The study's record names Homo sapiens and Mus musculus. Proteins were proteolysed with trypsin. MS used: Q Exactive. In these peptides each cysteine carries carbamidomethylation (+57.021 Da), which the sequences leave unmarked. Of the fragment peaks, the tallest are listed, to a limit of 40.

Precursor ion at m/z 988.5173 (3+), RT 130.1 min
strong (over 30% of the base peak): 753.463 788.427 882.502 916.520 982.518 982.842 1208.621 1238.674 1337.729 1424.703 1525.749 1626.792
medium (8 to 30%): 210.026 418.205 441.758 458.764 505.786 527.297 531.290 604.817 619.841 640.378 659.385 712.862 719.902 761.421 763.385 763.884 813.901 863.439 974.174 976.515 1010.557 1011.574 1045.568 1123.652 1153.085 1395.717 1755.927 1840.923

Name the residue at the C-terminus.
Arginine, symbol R.

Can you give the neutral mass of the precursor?
From (m/z − 1.00728) × 3 we get 2962.530 Da.

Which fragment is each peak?
y3 at 418.205 | y4 at 531.290 | y5 at 659.385 | y6 at 788.427 | y7 at 916.520 | y7(2+) at 458.764 | y8 at 1045.568 | y9 at 1208.621 | y9(2+) at 604.817 | y11 at 1424.703 | y11(2+) at 712.862 | y12 at 1525.749 | y12(2+) at 763.385 | y13 at 1626.792 | y13(2+) at 813.901 | y14(2+) at 863.439 | y15 at 1840.923 | b4 at 527.297 | b5 at 640.378 | b6 at 753.463 | b7 at 882.502 | b7(2+) at 441.758 | b8 at 1010.557 | b8(2+) at 505.786 | b9 at 1123.652 | b10 at 1238.674 | b10(2+) at 619.841 | b11 at 1337.729 | b12(2+) at 719.902 | b15 at 1755.927 | b19(2+) at 1153.085 | y23-NH3(2+) at 1395.717 | b13-H2O(2+) at 761.421 | precursor-H2O(3+) at 982.518 | precursor-NH3(3+) at 982.842 | y12(2+) 13C at 763.884

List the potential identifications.
RIQEIIEQLDVTTSEYEKEKLNER
Posterior probability: 99%

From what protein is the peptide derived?
60 kDa heat shock protein, mitochondrial (HSPD1, P10809, Homo sapiens), residues 370 to 393.

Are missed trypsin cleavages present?
Missed cleavages: 3; C-terminal to R1, K18 and K20.